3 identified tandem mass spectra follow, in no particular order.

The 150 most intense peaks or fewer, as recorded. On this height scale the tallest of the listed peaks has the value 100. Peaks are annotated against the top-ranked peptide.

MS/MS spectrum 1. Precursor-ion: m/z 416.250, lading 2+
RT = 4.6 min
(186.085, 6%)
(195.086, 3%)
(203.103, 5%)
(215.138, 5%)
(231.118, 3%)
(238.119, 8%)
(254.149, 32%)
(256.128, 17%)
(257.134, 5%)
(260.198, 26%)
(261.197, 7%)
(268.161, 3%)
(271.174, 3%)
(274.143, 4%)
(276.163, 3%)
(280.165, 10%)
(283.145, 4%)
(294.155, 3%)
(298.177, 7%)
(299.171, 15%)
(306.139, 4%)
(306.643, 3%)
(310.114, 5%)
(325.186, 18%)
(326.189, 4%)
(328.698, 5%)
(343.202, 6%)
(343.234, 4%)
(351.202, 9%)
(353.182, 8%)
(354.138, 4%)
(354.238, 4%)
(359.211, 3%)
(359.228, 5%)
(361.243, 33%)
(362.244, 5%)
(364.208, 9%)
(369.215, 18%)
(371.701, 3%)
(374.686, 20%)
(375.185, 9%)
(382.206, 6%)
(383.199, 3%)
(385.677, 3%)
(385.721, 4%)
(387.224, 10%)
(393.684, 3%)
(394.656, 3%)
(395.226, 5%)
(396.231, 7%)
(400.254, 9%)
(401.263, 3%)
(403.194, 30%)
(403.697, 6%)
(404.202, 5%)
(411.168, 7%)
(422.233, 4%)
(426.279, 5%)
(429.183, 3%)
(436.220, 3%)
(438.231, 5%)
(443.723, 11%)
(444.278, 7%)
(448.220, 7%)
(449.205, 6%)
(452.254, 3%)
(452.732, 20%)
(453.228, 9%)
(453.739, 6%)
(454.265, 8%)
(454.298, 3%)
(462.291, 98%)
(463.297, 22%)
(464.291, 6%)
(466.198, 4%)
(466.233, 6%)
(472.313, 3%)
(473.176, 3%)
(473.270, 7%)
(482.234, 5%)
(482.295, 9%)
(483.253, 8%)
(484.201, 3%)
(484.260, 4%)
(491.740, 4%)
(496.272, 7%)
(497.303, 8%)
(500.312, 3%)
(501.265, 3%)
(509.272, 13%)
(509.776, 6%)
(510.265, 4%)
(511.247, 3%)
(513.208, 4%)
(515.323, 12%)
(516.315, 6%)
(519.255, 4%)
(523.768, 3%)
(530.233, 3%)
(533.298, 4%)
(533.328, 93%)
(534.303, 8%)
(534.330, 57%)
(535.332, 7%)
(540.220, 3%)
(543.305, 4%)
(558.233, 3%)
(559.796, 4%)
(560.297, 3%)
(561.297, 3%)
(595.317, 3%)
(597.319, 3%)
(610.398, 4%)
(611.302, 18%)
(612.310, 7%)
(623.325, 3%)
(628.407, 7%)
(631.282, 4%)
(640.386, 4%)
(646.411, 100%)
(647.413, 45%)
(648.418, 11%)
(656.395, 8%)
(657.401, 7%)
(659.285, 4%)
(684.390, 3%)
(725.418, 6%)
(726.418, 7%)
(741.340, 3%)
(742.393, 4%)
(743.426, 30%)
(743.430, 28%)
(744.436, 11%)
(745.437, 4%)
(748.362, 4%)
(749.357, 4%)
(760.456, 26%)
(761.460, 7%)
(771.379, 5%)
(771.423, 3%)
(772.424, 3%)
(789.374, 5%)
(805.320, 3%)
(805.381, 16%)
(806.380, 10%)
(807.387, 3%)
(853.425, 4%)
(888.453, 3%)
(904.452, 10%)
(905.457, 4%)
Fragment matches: 186.085 b2, 203.103 internal TT, 215.138 internal TL, 260.198 y2, 271.174 a3, 299.171 b3, 343.234 y3-18, 353.182 b4-17, 361.243 y3, 362.244 y3 isotope, 387.224 internal LATT, 444.278 y4-18, 462.291 y4, 463.297 y4 isotope, 533.328 y5, 534.330 y5 isotope, 535.332 y5 2nd isotope, 628.407 y6-18, 646.411 y6, 647.413 y6 isotope, 648.418 y6 2nd isotope, 743.430 y7-17, 744.436 y7-17 isotope, 745.437 y7-17 2nd isotope, 760.456 y7, 761.460 y7 isotope
Possible identities:
1. ANLATTLK (0.99)
Elemental formula: C36H66N10O12 | Bonds covered: 6 of 7 | Residues whose order the peaks leave open: L7-K8

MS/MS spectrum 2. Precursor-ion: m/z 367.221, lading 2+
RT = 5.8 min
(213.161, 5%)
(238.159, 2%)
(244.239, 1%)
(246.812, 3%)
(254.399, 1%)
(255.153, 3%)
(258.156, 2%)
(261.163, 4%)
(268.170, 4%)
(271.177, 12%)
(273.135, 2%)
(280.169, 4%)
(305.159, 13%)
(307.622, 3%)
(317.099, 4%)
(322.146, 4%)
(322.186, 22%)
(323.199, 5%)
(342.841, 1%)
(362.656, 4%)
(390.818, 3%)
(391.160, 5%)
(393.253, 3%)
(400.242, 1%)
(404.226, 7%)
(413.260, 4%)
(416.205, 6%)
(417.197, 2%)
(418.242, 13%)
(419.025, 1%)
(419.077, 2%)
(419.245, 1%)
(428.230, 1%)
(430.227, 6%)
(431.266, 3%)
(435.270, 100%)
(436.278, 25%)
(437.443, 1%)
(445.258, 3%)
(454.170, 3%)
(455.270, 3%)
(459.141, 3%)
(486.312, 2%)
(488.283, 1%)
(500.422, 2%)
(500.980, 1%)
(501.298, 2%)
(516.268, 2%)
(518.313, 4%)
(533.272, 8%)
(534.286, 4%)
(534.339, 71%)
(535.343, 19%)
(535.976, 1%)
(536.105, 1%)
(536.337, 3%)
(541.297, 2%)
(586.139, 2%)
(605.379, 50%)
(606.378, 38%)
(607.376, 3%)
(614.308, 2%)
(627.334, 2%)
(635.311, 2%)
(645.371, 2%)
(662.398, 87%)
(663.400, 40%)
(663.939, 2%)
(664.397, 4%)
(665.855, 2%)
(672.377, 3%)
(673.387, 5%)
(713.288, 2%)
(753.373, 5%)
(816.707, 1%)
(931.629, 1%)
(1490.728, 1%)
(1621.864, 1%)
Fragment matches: 213.161 internal VL, 305.159 y2-17, 322.186 y2, 418.242 y3-17, 419.245 y3-17 isotope, 431.266 internal AVLF, 435.270 y3, 534.339 y4, 535.343 y4 isotope, 605.379 y5, 606.378 y5 isotope, 607.376 y5 2nd isotope, 645.371 y6-17, 662.398 y6, 663.400 y6 isotope, 664.397 y6 2nd isotope
Possible identities:
1. AGAVLFR (0.99)
Elemental formula: C34H56N10O8 | Bonds covered: 5 of 6 | Residues whose order the peaks leave open: F6-R7

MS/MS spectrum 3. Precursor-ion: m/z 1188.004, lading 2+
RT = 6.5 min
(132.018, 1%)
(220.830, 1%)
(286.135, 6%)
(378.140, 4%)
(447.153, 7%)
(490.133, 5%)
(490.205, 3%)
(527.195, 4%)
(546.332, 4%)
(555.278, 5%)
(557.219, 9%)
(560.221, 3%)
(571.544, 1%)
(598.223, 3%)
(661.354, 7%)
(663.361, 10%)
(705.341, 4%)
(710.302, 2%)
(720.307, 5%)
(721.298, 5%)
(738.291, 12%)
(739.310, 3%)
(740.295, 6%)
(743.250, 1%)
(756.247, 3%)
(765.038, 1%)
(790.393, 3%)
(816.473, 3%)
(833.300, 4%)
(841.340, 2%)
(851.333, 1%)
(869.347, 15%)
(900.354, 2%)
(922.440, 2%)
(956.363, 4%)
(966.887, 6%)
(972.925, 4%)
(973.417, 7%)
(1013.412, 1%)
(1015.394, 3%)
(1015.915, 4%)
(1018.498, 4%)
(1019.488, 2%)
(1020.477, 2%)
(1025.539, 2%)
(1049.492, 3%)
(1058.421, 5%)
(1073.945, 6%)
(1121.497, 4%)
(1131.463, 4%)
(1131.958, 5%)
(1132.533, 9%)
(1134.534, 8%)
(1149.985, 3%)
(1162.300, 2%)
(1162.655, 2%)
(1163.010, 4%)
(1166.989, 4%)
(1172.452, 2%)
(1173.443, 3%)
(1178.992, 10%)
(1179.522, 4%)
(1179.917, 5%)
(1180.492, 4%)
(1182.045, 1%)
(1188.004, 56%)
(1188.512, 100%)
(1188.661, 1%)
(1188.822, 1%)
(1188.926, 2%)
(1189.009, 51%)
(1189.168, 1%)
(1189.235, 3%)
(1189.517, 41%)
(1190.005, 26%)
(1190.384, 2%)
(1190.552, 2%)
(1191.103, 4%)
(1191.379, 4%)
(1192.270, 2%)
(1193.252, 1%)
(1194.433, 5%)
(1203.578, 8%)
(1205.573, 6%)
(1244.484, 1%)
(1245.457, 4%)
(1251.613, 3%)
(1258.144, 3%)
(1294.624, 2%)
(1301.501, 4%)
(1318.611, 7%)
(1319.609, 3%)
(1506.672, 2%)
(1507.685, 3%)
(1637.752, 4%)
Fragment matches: 546.332 y5, 557.219 b6-18, 661.354 y6, 710.302 a7, 738.291 b7, 790.393 y7, 841.340 a8, 851.333 b8-18, 869.347 b8, 956.363 b9, 972.925 y19^2+, 1018.498 y9, 1073.945 y21^2+, 1131.463 y22^2+, 1131.958 y22^2+ isotope, 1132.533 y11, 1172.452 b11, 1178.992 precursor-18^2+, 1188.004 precursor^2+, 1188.512 precursor^2+ isotope, 1203.578 y12, 1318.611 y13, 1319.609 y13 isotope, 1506.672 y15, 1507.685 y15 isotope, 1637.752 y16
Possible identities:
1. IDDSSGYMSTDAGGPMEDQASLK (0.99)
Elemental formula: C96H151N25O41S2 | Bonds covered: 13 of 22 | Residues whose order the peaks leave open: D3-S4, S5-Y7, P15-M16, Q19-K23

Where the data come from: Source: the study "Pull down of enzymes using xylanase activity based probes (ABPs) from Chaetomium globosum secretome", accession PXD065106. Sample organism: Chaetomium globosum. Digested with trypsin. Spectra from timsTOF HT.